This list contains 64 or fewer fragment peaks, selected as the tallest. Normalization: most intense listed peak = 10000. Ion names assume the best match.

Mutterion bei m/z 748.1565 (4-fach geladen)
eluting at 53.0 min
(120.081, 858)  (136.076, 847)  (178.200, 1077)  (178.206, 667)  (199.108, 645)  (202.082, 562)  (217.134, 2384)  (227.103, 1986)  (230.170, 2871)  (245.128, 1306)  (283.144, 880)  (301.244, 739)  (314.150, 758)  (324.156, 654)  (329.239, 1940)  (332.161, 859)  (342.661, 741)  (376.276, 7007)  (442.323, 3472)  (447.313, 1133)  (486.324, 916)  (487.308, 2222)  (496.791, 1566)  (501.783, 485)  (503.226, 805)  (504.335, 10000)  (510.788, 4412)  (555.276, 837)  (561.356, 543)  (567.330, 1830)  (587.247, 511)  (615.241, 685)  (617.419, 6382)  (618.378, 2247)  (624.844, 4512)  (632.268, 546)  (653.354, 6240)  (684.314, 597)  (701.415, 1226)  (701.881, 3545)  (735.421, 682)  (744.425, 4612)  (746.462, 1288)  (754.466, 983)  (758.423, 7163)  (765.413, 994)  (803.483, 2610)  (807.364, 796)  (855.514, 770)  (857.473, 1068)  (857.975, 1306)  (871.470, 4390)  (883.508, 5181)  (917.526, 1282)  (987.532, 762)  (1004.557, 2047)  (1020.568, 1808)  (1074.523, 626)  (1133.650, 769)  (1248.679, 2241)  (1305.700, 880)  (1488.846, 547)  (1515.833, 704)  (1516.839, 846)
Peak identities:
120.081	imm(F)
199.108	internal PE-28
202.082	internal SN
217.134	internal PF-28
227.103	internal PE
230.170	whole tag
245.128	internal PF
301.244	a1
314.150	internal PFS-18
324.156	internal PEP
329.239	b1
332.161	internal PFS
376.276	y1
442.323	b2
486.324	y2-18
487.308	y2-17
501.783	b7-18^2
503.226	internal PFSNG
504.335	y2
510.788	b7^2
567.330	b8^2
617.419	y3
624.844	b9^2
632.268	internal PFSNGE
653.354	b10^2
701.881	b11^2
746.462	y4
754.466	b5
758.423	b12^2
803.483	y5
855.514	a6
871.470	b14^2
883.508	b6
917.526	y6
987.532	y7-17
1004.557	y7
1020.568	b7
1133.650	b8
1248.679	b9
1305.700	b10
1515.833	b12
1516.839	b12+i
Top candidate: (+229.16)-VIPSQEHLDGPLPEPFSNGEIQK(+229.16) (confident, 99%)
Mods: a TMT 6/10/11-plex tag on the N-terminus and a TMT 6/10/11-plex tag on K23; Theoretical neutral mass: 2988.5962 Da; Precursor mass error: +0.2 ppm; Intensity explained: 81%; Bonds covered: 18 of 22; Protein: Na(+)/H(+) exchange regulatory cofactor NHE-RF1 (Nherf1, P70441); Residues: 239-261; Precursor neutral mass: 2988.597 Da; Order not shown by the fragments: P3-Q5, P13-E14, P15-F16

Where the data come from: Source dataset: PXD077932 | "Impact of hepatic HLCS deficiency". Source organism: Mus musculus. Experimental condition: run type: fraction series; material: liver; genotype: Hlcs floxed; time: 24 h fasted; tmt mix: eGFP-injected control and iCre-injected Hlcs liver knockout; fraction: 2. The digest was prepared with trypsin. Instrument: Orbitrap Fusion Lumos (fragmentation by HCD).